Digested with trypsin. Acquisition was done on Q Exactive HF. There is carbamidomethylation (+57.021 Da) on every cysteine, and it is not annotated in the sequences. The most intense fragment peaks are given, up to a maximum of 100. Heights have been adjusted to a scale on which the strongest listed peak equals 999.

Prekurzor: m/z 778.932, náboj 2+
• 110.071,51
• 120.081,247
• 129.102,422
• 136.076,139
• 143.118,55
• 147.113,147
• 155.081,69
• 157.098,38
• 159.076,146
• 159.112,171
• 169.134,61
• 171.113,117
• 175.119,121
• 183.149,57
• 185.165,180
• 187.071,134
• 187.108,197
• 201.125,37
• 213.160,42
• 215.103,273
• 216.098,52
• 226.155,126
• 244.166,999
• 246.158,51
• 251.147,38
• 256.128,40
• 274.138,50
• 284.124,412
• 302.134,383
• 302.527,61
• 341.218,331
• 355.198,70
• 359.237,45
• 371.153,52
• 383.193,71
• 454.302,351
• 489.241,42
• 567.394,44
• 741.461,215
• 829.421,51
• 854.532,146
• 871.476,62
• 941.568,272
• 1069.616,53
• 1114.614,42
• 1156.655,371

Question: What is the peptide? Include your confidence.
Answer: VDSVSQSLSSLPIPK
Probability correct: 0.99
Alternatives: n/a

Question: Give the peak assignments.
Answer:
- y1-18, 129.102
- y1, 147.113
- a2, 187.108
- int(SL), 201.125
- b2, 215.103
- int(SQ), 216.098
- y2-18, 226.155
- y2, 244.166
- a3, 274.138
- b3-18, 284.124
- b3, 302.134
- b4-18, 383.193
- y4, 454.302
- y5, 567.394
- y8, 854.532
- y9, 941.568
- y10, 1069.616
- y11, 1156.655

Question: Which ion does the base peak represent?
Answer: The peak at m/z 244.166 is y2: the last 2 residues (PK), charge 1+.